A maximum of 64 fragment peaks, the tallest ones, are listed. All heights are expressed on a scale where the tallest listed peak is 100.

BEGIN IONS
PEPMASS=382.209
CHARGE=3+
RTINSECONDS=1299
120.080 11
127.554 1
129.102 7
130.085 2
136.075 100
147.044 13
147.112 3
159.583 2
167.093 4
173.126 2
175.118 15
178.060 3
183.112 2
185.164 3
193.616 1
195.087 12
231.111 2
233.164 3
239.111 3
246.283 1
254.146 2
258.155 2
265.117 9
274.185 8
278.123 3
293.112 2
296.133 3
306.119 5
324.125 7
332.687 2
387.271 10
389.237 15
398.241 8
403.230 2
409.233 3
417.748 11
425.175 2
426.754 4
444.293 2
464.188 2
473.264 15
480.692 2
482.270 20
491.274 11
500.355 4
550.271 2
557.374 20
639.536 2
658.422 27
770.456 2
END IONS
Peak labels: 136.075 (imm Y) | 167.093 (internal-GH-CO) | 175.118 (y1) | 195.087 (internal-GH) | 239.111 (internal-HT) | 265.117 (a2) | 274.185 (y2) | 278.123 (internal-GHT-H2O) | 293.112 (b2) | 296.133 (internal-GHT) | 387.271 (y3) | 389.237 (y7-H2O++) | 398.241 (y7++) | 417.748 (y8-H2O++) | 425.175 (internal-EGHT) | 426.754 (y8++) | 482.270 (y9-H2O++) | 491.274 (y9++) | 500.355 (y4) | 557.374 (y5) | 658.422 (y6)
Best candidate: YEGHTGLIVR [high, 99%]
Share of listed intensity explained: 74%; Bond coverage: 9 of 9; Protein match: Transcription elongation factor SPT5 (spt-5, Q21338); Protein positions: 486-495; Taxon: Caenorhabditis elegans

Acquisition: The sample was taken from Caenorhabditis elegans. Recorded for this sample: material: embryos; treatment: heat stress (26 °C); extract: GFP-Trap immunoprecipitation. The enzyme used for digestion was trypsin. Fragmentation by HCD; spectra measured on Orbitrap Exploris 480.